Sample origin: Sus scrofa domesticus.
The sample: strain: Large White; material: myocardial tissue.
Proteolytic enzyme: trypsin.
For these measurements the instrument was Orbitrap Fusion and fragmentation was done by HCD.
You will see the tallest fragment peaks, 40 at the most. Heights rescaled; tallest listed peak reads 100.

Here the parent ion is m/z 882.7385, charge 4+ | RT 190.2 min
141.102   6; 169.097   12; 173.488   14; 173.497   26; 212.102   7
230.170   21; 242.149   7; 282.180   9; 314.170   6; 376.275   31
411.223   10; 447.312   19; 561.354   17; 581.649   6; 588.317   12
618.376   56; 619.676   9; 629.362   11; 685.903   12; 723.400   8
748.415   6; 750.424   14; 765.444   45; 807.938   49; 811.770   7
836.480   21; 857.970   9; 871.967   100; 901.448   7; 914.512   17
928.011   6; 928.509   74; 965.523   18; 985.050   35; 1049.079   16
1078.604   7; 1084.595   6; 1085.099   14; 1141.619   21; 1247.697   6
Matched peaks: y1+ +K[TMT6plex] at 376.275 | y2+ +A at 447.312 | y3+ +N at 561.354 | y4+ +G at 618.376 | y5+ +F at 765.444 | y6+ +A at 836.480 | y7+ +E at 965.523 | y8+ +L at 1078.604 | b3+ +[TMT6plex]-EQT at 588.317 | b8++ at 629.362 | b9++ +L at 685.903 | b10++ +E at 750.424 | b11++ +D at 807.938 | b12++ +Q at 871.967 | b13++ +I at 928.509 | b14++ +I at 985.050 | b15++ +Q at 1049.079 | b16++ +A at 1084.595 | b17++ +N at 1141.619 | y5-NH3+ at 748.415 | int(PA-CO) at 141.102 | int(PA) at 169.097 | int(NP) at 212.102 | int(QI) at 242.149 | int(PAL) at 282.180 | int(ALE) at 314.170 | int(PALE) at 411.223 | cleaved tag at 230.170 | b16++ 13C at 1085.099
Likeliest peptide: [TMT6plex]-EQTPGK[TMT6plex]GTLEDQIIQANPALEAFGNAK[TMT6plex]
Estimated probability: 0.99
Mods: a TMT 6/10/11-plex tag on the N-terminus, a TMT 6/10/11-plex tag on K6 and a TMT 6/10/11-plex tag on K27
Monoisotopic mass: 3526.9240 Da
Matched intensity: 85%
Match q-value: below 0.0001
Precursor neutral mass: 3526.925 Da
Order not fixed by the main ion series: E1-T3, P4-T8, P18-A19